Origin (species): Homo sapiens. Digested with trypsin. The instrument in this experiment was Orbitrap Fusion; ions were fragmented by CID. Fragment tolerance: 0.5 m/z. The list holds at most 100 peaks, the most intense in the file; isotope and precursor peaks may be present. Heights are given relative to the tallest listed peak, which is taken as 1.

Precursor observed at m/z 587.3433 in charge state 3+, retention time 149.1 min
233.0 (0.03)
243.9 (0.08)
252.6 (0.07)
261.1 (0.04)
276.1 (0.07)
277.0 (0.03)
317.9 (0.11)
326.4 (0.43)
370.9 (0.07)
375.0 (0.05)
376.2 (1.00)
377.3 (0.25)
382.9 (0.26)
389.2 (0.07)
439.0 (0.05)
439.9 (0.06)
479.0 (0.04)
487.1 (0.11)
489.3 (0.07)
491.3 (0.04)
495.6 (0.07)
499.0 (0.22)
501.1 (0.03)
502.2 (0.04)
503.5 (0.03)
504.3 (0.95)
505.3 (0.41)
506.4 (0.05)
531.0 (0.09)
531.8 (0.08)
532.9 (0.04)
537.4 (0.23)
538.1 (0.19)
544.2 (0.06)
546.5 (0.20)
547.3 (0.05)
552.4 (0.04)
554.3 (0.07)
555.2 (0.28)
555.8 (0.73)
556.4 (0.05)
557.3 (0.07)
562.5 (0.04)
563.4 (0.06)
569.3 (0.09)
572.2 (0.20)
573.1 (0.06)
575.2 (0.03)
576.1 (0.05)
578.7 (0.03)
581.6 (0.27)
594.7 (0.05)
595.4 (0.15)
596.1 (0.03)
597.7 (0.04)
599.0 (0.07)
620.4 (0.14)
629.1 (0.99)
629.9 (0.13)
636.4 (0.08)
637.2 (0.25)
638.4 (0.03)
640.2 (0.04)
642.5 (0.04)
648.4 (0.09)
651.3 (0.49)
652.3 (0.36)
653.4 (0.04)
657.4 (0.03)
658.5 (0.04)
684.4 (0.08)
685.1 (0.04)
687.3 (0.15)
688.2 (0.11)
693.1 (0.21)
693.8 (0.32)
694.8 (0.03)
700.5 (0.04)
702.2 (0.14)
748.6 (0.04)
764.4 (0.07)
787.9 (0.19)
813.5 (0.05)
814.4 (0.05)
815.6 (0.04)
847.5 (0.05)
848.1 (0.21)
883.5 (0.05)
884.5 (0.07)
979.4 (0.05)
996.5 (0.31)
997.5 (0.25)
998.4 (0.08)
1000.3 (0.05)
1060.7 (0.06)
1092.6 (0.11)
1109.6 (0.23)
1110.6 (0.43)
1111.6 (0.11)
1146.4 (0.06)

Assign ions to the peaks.
376.2 [y1 +K(tmt)], 504.3 [y2 +Q], 326.4 [y3^2+ +F], 764.4 [y4 +L], 382.9 [y4^2+], 537.4 [y7^2+ +PVI], 702.2 [y10^2+ +TID], 787.9 [y12^2+ +GN], 572.2 [b6], 687.3 [b7 +D], 883.5 [b9 +PV], 996.5 [b10 +I], 499.0 [b10^2+], 1109.6 [b11 +L], 555.8 [b11^2+], 629.1 [b12^2+ +F], 1092.6 [b11-17], 546.5 [b11-18^2+], 651.3 [y3 or y9^2+], 693.1 [b13^2+ or y10-18^2+], 581.6 [prec-18^3+], 377.3 [y1 iso1], 505.3 [y2 iso1], 573.1 [b6 iso1], 997.5 [b10 iso1]

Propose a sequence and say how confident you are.
SVGNTIDPVILFQK(tmt), 0.99

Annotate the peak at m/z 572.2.
Assignment for m/z 572.2: b6, i.e. the first 6 residues (SVGNTI), charge 1+.

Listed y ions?
y1, y2, y3, y4, y7, y10 and y12.